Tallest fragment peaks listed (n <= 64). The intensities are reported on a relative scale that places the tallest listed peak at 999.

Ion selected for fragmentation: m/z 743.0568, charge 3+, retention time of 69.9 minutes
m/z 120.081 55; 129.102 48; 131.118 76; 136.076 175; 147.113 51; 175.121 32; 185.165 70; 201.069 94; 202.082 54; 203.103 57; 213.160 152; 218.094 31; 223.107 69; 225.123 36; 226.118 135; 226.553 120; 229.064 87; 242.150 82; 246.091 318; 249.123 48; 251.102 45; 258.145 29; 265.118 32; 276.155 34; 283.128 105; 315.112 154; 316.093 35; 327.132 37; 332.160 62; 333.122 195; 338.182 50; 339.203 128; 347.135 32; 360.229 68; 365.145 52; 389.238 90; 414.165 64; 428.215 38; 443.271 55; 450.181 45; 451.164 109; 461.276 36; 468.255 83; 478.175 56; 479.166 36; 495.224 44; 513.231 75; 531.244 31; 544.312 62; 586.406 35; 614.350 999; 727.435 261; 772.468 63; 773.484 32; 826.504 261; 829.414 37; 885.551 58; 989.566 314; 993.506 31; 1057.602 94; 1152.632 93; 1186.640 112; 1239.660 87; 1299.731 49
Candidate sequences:
- IQNTLNDEIEGDLGEGKIIR (prob. 90%)
Modifications: none | Calculated mass: 2226.1492 Da | Precursor error: -0.3 ppm | Share of listed intensity explained: 12% | Bonds covered: 9 of 19 | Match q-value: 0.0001 | Source protein: DNA mismatch repair protein MutS (mutS, H9UDG6) | Residues: 406-425 | Species: Fervidobacterium pennivorans | Observed mass: 2226.149 Da | Stretches of unproven order: I1-Q2, N3-L5, N6-E8, G11-D12, G14-E15, G16-I19
Peak identities: [(175.121, "y1"), (586.406, "y5"), (772.468, "y7"), (885.551, "y8"), (443.271, "y8 2+"), (1057.602, "y10"), (1186.640, "y11"), (1299.731, "y12"), (829.414, "y15 2+"), (993.506, "y18 2+"), (242.150, "b2"), (225.123, "b2-NH3"), (338.182, "b3-H2O")]
Apparently also in the isolation window: MNSYYVIPQIEK, charge 2, m/z 742.88; its peaks: y1 147.113, b2 246.091, y2 276.155, b3 333.122, y3 389.238, y5 614.350, y6 727.435, y7 826.504, y8 989.566, y9 1152.632, y10 1239.660

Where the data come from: Sample organism: Fervidobacterium pennivorans DSM 9078. Experimental condition: strain: DSM 9078; genome: CP003260. enzyme=trypsin. Recorded on Orbitrap Exploris 480.